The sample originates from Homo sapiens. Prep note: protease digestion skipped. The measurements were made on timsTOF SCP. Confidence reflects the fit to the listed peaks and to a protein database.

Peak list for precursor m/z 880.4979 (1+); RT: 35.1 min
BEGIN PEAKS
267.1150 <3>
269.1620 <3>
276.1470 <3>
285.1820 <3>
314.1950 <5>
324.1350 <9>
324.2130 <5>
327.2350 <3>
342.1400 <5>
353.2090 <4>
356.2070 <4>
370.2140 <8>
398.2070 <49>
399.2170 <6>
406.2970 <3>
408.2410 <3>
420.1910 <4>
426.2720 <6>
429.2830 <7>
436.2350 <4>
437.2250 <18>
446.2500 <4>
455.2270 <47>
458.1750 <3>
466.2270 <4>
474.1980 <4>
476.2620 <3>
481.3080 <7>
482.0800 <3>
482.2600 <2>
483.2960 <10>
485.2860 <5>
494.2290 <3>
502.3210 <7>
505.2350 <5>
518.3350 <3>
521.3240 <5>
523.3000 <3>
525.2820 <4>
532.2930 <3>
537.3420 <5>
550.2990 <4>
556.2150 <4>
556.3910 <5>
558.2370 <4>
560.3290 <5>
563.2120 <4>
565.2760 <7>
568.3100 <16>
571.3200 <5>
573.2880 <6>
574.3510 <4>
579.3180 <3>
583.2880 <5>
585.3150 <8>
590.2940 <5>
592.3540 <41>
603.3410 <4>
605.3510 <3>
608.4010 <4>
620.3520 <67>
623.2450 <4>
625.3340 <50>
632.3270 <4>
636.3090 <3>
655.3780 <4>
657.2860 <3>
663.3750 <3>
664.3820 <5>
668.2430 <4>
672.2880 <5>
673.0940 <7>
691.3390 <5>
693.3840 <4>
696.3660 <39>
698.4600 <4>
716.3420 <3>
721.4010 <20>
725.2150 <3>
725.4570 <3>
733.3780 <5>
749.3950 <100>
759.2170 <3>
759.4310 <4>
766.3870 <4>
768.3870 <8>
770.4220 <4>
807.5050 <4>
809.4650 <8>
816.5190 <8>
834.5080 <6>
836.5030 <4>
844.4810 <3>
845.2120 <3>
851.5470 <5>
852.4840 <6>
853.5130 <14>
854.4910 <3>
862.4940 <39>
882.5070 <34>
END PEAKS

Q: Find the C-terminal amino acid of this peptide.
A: Leucine or isoleucine (L/I).

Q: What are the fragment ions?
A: 324.1350 [GHE internal]; 398.2070 [y3]; 399.2170 [y3 iso1]; 426.2720 [b5]; 455.2270 [y4]; 483.2960 [b6]; 550.2990 [y5-H2O]; 568.3100 [y5]; 592.3540 [a7]; 620.3520 [b7]; 625.3340 [y6]; 696.3660 [y7]; 721.4010 [a8]; 749.3950 [b8]; 809.4650 [y8]; 862.4940 [parent-H2O]

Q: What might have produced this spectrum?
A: ALAGLGHEI
How sure: 99%

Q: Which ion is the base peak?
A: The identity of the m/z 749.3950 peak is b8: the first 8 residues (ALAGLGHE), charge 1+.

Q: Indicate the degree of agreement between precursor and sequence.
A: The theoretical value, m/z 880.4887, yields a relative error of +10.5 ppm.